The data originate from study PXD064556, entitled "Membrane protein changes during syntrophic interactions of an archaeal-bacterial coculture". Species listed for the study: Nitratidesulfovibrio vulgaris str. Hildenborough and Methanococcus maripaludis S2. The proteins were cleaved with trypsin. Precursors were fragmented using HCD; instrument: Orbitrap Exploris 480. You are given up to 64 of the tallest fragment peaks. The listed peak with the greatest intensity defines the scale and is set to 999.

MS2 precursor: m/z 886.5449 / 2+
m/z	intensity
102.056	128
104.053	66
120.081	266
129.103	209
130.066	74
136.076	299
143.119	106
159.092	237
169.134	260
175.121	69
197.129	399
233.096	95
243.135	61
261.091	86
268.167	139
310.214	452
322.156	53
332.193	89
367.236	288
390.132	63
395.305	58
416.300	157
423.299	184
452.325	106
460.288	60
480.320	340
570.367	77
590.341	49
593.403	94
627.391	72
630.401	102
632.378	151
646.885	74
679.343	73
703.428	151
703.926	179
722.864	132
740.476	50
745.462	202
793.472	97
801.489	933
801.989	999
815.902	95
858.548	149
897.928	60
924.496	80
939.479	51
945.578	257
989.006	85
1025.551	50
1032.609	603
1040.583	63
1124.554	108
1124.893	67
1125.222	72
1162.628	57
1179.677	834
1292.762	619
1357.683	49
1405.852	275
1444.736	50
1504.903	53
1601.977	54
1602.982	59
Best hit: GIPVILFSSLITDKLR
Estimated confidence: 0.99
Formula: C83H142N20O22; Mass error: +8.2 ppm; Matched intensity: 75%; Bonds covered: 12 of 15; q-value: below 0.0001; Protein match: Chemotaxis protein CheV (cheV-1, Q72G07); Position in protein: 270-285; Protein's organism: Nitratidesulfovibrio vulgaris; Order not shown by the fragments: G1-I2, T12-D13, K14-L15
Explained peaks:
mz,ion
120.081,imm. F
143.119,a2
169.134,int. PV-CO
175.121,y1
197.129,int. PV
268.167,b3
310.214,int. IPV
367.236,b4
416.300,y3
423.299,int. IPVI
452.325,a5
480.320,b5
570.367,int. PVILF
590.341,y10 2+
593.403,b6
632.378,y5
646.885,y11 2+
703.428,y12 2+
703.926,y12 2+ M+1
740.476,b7
745.462,y6
801.489,y14 2+
801.989,y14 2+ M+1
858.548,y7
945.578,y8
1032.609,y9
1179.677,y10
1292.762,y11
1405.852,y12
1504.903,y13
1601.977,y14
1602.982,y14 M+1